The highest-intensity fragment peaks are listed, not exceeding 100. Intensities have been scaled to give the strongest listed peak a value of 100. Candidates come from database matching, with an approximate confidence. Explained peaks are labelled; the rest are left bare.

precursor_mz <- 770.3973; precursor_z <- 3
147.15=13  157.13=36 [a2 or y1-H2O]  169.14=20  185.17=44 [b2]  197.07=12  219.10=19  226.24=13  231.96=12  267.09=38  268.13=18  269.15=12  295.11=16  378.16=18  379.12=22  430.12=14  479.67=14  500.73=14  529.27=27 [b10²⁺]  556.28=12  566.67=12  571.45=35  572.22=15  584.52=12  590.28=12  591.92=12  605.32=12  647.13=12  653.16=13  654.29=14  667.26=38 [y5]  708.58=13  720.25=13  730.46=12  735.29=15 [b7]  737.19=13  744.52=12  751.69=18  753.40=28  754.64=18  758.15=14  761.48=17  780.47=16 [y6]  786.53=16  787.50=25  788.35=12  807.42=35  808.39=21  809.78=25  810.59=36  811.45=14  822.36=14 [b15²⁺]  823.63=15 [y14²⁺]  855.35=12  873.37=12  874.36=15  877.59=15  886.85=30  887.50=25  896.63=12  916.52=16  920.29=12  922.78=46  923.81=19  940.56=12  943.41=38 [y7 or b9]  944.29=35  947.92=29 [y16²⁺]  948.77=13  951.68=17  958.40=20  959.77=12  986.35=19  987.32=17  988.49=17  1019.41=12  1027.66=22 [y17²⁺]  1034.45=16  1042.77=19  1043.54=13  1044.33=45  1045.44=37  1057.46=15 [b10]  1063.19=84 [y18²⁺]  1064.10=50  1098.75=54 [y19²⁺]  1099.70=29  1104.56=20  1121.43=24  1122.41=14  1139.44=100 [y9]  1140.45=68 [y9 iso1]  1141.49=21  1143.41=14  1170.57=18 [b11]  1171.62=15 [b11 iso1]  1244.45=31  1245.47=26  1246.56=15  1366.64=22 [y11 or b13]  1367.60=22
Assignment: IAAC[Carbamidomethyl]TFAAHNIPVYLYESLR - secure, 99%
PTMs: carbamidomethylation on C4
Chemical formula: C106H161N27O29S
Error: +1.1 ppm
From protein: Phosphoglucomutase (HMPREF0389_00891, D6GQB6)
Position in protein: 104-123
Neutral mass: 2308.170 Da

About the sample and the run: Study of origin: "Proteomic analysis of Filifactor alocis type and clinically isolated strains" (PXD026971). The sample was taken from Filifactor alocis. Conditions of this sample: material: cells; medium: fastidious anaerobe agar; time: 3 days; extract: tryptic digest (PreOmics iST). Proteolysis: trypsin. Recorded with HCD fragmentation (instrument: Orbitrap Fusion). Fragment masses are of low resolution, good to about 0.5 m/z.